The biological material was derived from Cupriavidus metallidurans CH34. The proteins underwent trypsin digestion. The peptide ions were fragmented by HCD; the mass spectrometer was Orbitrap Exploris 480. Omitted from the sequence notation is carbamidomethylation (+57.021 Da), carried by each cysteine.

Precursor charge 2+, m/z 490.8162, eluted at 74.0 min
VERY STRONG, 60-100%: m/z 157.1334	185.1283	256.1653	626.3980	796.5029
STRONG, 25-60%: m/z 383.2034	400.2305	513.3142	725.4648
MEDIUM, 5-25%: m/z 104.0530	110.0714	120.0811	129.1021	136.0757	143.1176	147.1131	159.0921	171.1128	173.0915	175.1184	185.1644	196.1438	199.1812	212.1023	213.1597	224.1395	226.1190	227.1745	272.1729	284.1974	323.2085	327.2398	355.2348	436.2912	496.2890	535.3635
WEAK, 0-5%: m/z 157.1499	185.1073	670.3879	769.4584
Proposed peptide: ALAVILPQR
ID confidence: firm
PTMs: none
Error: -0.0 ppm
Matched intensity: 82%
Cleavages seen: 6 of 8
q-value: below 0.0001
Taxon: Cupriavidus metallidurans
Fragment annotation:
mz,ion
143.1176,int. AV-CO
157.1334,a2
171.1128,int. AV
175.1184,y1
185.1283,b2
185.1644,int. VI-CO
199.1812,int. IL-CO
213.1597,int. VI
226.1190,int. PQ
227.1745,int. IL
256.1653,b3
284.1974,int. LAV
327.2398,a4
355.2348,b4
383.2034,y3-NH3
400.2305,y3
496.2890,y4-NH3
513.3142,y4
626.3980,y5
725.4648,y6
796.5029,y7